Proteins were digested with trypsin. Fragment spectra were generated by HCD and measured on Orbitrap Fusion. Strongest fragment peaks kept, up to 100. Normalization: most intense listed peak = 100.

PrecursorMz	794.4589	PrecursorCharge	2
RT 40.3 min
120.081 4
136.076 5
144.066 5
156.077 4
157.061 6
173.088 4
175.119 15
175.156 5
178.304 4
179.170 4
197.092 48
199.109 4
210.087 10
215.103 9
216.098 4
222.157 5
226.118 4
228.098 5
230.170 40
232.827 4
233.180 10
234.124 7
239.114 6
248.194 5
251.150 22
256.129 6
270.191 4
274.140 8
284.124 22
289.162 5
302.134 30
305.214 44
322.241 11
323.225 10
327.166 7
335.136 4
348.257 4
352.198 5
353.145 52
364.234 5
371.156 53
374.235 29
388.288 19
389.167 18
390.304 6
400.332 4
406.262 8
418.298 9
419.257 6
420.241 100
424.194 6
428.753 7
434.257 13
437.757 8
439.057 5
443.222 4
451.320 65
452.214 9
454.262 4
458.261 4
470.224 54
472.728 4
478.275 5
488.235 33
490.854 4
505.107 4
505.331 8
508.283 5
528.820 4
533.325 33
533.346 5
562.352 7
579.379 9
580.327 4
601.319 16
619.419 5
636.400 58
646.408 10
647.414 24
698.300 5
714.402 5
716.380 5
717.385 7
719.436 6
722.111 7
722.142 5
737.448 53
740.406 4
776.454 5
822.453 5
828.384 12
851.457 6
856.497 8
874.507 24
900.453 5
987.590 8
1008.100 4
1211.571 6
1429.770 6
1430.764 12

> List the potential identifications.
[Acetyl]-TASSVLLHTGQK[TMTpro], very high, 99%

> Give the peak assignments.
ion	m/z
y1	451.32
y2	579.38
y3	636.40
y4	737.45
y5	874.51
y6	987.59
b1	144.07
b2	215.10
b3	302.13
b4	389.17
b5	488.24
b6	601.32
b7	714.40
b8	851.46
y2-NH3	562.35
y4-H2O	719.44
y5-H2O	856.50
b2-H2O	197.09
b3-H2O	284.12
b4-H2O	371.16
b5-H2O	470.22
a3	274.14
internal HT	239.11
internal LH	251.15
internal LHT	352.20
internal LLH	364.23
internal HTGQ	424.19
whole tag	305.21

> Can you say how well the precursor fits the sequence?
The expected m/z is 794.4549, making the error +5.0 ppm.

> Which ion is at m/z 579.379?
The peak at m/z 579.379 belongs to y2, i.e. the last 2 residues (QK), charge 1+.

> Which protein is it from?
Aldo-keto reductase family 1 member A1 (Akr1a1, P51635), residues 2 to 13.